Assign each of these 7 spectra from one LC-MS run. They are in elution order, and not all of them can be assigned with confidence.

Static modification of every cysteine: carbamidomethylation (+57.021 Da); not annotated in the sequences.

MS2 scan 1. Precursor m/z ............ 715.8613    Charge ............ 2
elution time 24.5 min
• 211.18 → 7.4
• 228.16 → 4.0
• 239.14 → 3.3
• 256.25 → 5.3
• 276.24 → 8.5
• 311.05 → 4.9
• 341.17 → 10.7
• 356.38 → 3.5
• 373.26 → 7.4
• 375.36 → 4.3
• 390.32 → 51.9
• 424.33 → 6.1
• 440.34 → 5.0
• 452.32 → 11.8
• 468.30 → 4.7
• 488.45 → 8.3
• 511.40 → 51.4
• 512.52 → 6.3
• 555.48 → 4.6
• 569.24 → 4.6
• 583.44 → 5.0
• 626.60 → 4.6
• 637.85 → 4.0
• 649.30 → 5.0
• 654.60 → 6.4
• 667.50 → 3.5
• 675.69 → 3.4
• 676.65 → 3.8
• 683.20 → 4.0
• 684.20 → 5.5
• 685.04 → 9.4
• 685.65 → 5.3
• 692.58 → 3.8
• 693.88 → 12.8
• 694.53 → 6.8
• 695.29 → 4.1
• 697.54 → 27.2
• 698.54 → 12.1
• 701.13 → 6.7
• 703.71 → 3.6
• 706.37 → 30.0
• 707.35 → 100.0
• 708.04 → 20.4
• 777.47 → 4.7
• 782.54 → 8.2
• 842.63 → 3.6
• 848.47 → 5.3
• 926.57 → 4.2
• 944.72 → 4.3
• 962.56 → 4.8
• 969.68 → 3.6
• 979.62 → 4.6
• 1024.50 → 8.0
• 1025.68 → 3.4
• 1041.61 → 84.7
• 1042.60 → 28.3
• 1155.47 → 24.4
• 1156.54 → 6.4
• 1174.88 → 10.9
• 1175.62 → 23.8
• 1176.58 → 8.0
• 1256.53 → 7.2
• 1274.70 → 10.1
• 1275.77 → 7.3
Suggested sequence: RVPVMAGAGSN(+0.98)NTR (almost certain)
PTMs: deamidation on N11 | Taxon: Rhizobium johnstonii | Stretches of unproven order: P3-V4, G7-A8, G9-S10, T13-R14
Labelled peaks: parent-H2O++ (707.35) | b11 (1041.61) | y3 (390.32) | b11 isotope (1042.60) | y12 (1175.62) | b4 (452.32) | y13 (1274.70) | y2 (276.24) | b8 (782.54) | b11-NH3 (1024.50) | y12 isotope (1176.58) | y3-NH3 (373.26) | y13 isotope (1275.77) | b7-NH3 (694.53) | a4 (424.33) | y9 (848.47) | b2 (256.25) | b5 (583.44) | y6 (649.30) | y10-NH3 (962.56) | y8 (777.47) | y10 (979.62) | a6 (626.60) | a5 (555.48) | b10 (926.57) | a2 (228.16) | y13++ (637.85) | b11-NH3 isotope (1025.68) | b2-NH3 (239.14)

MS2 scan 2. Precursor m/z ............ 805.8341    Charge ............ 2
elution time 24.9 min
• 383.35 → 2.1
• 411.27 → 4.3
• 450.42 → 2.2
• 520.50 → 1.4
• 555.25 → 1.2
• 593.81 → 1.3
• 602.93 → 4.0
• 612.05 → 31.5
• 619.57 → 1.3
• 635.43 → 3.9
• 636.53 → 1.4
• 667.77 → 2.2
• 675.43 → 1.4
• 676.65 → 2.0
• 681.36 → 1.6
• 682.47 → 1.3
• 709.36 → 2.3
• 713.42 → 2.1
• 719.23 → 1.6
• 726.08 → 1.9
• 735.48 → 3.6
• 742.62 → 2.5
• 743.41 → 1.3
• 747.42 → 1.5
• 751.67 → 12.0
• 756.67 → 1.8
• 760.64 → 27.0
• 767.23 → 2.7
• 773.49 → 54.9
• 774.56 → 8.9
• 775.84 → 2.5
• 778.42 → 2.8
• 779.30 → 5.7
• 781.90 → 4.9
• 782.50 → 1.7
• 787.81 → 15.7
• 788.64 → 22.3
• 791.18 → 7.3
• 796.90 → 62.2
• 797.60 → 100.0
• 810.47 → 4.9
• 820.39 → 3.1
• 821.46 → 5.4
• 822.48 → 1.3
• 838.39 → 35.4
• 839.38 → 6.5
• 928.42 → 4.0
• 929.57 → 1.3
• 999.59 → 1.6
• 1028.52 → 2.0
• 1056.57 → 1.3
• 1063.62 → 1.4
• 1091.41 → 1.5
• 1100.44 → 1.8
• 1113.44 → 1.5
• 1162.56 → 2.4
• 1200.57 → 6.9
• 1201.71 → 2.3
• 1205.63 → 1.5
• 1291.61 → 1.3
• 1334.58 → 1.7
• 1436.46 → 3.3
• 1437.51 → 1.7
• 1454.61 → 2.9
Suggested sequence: CVESGGPEPGVGCAGR and a sodium ion in place of a proton (+21.982 Da), position not fixed by the fragments (highly likely)
Taxon: Rhizobium johnstonii
Labelled peaks: parent-H2O++ (796.90) | y8 (773.49) | b8 (838.39) | b6 (612.05) | y8 isotope (774.56) | y13 (1200.57) | b8 isotope (839.38) | a8 (810.47) | b3 (411.27) | b15 (1436.46) | b8-H2O (820.39) | b7 (709.36) | y13 isotope (1201.71) | a3 (383.35) | b15 isotope (1437.51)

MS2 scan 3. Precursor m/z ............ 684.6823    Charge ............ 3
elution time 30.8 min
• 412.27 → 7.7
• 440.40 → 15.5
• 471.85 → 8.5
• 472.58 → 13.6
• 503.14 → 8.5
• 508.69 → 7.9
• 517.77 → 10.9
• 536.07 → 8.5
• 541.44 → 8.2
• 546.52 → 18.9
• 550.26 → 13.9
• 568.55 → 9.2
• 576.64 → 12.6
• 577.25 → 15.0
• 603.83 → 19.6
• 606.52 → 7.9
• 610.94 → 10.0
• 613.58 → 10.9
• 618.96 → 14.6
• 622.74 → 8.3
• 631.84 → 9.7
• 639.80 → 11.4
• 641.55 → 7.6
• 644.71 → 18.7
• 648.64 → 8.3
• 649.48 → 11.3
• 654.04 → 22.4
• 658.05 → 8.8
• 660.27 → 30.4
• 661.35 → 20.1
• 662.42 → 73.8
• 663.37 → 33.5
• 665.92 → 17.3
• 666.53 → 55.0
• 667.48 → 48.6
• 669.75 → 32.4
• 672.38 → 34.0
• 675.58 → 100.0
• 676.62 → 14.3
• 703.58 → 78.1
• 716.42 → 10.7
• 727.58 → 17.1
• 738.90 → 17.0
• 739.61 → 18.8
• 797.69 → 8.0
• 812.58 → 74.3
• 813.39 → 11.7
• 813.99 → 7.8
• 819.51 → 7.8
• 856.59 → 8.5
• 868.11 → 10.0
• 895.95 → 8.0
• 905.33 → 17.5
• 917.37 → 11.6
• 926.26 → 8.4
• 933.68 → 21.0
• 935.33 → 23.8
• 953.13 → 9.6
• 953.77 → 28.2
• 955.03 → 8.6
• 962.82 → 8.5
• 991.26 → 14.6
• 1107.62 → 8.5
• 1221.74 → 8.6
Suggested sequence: AN(+0.98)GGQFASINRPIAGPTHDK (more likely than not) / ANGGQFASIN(+0.98)RPIAGPTHDK (less likely)
The peaks do not settle the modification site.
Taxon: Rhizobium johnstonii
Labelled peaks, taking the likeliest candidate: y13++ (703.58) | y15++ (812.58) | y12++ (660.27) | b19++ (953.77) | y9 (935.33) | y18++ (933.68) | y10++ (546.52) | y17++ (905.33) | y14++ (738.90) | y12+++ (440.40) | y19++ (991.26) | b5-NH3 (412.27)

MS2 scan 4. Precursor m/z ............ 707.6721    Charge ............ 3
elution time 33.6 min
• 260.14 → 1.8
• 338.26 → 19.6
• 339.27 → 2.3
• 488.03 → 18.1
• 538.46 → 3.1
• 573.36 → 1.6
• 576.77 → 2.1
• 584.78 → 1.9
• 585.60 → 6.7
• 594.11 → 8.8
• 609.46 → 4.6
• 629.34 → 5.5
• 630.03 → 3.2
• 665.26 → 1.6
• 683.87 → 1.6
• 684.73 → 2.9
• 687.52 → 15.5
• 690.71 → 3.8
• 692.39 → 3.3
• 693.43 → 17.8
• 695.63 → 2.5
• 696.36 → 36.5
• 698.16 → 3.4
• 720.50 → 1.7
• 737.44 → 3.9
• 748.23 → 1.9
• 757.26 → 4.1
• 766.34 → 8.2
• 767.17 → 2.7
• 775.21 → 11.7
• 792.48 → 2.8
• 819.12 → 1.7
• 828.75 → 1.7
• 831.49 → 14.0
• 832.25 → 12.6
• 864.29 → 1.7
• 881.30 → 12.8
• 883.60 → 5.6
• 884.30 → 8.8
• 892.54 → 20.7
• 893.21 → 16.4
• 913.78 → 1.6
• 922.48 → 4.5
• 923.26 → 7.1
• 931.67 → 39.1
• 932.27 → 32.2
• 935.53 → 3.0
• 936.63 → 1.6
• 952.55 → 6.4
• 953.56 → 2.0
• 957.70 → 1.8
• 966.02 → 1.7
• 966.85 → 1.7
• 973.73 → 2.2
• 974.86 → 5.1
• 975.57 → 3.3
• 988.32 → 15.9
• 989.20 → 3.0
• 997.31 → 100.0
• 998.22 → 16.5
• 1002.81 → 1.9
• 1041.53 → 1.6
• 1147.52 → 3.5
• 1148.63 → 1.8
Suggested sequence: unknown

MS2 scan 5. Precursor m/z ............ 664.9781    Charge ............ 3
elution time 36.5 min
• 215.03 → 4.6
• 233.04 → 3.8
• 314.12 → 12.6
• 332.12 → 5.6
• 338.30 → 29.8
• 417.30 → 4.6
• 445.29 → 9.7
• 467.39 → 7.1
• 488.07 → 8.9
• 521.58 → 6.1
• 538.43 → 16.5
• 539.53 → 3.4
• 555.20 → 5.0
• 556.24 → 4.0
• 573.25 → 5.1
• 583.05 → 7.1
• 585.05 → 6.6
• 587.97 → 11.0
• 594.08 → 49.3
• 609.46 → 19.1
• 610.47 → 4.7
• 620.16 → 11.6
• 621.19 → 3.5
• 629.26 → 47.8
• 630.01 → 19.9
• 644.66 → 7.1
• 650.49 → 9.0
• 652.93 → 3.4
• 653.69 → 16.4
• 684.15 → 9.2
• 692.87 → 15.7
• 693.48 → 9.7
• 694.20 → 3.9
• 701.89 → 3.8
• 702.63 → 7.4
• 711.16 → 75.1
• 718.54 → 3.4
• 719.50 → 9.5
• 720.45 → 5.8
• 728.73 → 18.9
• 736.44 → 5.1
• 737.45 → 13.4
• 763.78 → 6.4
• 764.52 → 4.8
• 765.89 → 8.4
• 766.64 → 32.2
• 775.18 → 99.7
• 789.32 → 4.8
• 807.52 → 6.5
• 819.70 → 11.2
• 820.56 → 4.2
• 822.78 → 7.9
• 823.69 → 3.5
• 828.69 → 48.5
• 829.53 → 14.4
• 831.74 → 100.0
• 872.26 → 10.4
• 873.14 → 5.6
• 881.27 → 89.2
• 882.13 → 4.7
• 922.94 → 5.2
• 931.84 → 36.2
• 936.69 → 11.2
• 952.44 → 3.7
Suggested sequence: MTVIQYAPDSQQAAEYR + a sodium ion in place of a proton (+21.982 Da) (site open) (highly likely)
Taxon: Rhizobium johnstonii
Labelled peaks: y14++ (831.74) | y13++ (775.18) | y15++ (881.27) | y12++ (711.16) | y10++ (594.08) | b15++ (828.69) | y11++ or b11++ (629.26) | y16++ (931.84) | y2 (338.30) | y5 (609.46) | b13++ (728.73) | y4 (538.43) | b12++ (692.87) | y6 (737.45) | b3-H2O (314.12) | b15-H2O++ (819.70) | y15-H2O++ (872.26) | b4 (445.29) | b12-H2O++ (684.15) | y3 (467.39) | b7 (807.52) | b6 (736.44) | y5 isotope (610.47) | y8 (952.44) | y4 isotope (539.53) | b6-H2O (718.54)

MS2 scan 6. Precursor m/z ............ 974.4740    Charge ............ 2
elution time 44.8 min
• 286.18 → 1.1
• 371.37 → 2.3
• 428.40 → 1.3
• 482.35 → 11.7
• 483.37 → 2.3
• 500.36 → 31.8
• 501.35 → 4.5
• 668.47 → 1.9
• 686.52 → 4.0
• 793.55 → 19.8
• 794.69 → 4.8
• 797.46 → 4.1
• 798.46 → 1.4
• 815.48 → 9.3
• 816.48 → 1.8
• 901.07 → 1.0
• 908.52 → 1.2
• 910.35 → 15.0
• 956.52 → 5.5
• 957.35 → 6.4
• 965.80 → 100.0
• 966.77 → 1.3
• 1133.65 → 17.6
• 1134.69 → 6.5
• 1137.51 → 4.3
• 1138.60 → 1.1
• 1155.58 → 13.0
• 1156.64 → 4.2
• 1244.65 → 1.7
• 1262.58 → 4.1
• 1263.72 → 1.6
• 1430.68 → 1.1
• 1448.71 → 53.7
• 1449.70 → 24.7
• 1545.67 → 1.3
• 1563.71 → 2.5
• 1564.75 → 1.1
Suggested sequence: ERVN(+0.98)GEEPGADIASFLSR (highly likely)
PTMs: deamidation on N4 | Taxon: Rhizobium johnstonii | Stretches of unproven order: R2-V3, G5-E6, P8-A10, I12-R18
Labelled peaks: parent-H2O++ (965.80) | y14 (1448.71) | b4 (500.36) | y14 isotope (1449.70) | y7 (793.55) | y11 (1133.65) | y17++ (910.35) | b11 (1155.58) | b4-H2O (482.35) | b7 (815.48) | y11 isotope (1134.69) | y7 isotope (794.69) | b4 isotope (501.35) | b11-H2O (1137.51) | b11 isotope (1156.64) | b7-H2O (797.46) | y12 (1262.58) | b6 (686.52) | y15 (1563.71) | b6-H2O (668.47) | b7 isotope (816.48) | y12 isotope (1263.72) | y8 (908.52) | y15 isotope (1564.75)

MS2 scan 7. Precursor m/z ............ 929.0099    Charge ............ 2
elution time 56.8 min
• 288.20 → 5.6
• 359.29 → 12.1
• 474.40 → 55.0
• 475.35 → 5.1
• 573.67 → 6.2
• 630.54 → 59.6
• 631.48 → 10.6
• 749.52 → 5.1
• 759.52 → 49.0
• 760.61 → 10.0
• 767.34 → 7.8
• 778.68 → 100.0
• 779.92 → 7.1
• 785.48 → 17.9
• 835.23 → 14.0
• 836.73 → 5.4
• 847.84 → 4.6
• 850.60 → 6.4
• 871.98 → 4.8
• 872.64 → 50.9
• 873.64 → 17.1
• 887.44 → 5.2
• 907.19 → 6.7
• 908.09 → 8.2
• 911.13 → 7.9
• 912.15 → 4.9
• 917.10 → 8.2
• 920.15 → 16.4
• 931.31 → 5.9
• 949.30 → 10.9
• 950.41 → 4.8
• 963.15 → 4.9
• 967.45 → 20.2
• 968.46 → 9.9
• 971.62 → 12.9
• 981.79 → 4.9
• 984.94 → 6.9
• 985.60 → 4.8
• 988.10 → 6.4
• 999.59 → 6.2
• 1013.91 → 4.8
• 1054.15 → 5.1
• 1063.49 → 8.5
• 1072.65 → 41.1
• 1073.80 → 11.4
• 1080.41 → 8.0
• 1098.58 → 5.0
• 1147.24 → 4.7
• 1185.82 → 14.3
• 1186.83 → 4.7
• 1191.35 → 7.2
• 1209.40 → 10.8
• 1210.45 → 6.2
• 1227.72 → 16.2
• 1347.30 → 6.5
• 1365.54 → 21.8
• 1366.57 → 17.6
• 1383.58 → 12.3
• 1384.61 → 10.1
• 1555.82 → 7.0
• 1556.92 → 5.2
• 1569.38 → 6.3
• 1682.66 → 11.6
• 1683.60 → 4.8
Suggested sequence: STLPCLITVLEGVN(+0.98)AIR (almost certain)
PTMs: deamidation on N14 | Taxon: Rhizobium johnstonii | Stretches of unproven order: S1-T2, P4-L6, G12-V13, I16-R17
Labelled peaks: y14++ (778.68) | y6 (630.54) | y4 (474.40) | y8 (872.64) | y7 (759.52) | y10 (1072.65) | b9-H2O (967.45) | b7 (785.48) | y8 isotope (873.64) | parent-H2O++ (920.15) | b11 (1227.72) | y11 (1185.82) | y15++ (835.23) | y9 (971.62) | b13 (1383.58) | y3 (359.29) | y10 isotope (1073.80) | y6 isotope (631.48) | b13 isotope (1384.61) | y7 isotope (760.61) | b9-H2O isotope (968.46) | b7-H2O (767.34) | y14 (1555.82) | y2 (288.20) | y14 isotope (1556.92) | y4 isotope (475.35) | b10 (1098.58) | b9 (985.60) | y11 isotope (1186.83)

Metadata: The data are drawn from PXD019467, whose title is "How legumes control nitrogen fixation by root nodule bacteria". The material is from Rhizobium johnstonii 3841. Experimental condition: strain: 3841; material: bacterial cells (nodule bacteroids mixed with free-living cells); mix: unlabelled pea nodule bacteroids vs 15N-labelled free-living cells (AMS with succinate). Digestion of the proteins employed trypsin. Mass spectrometer LTQ Orbitrap, fragmentation CID. Fragment m/z values are accurate only to about 0.5.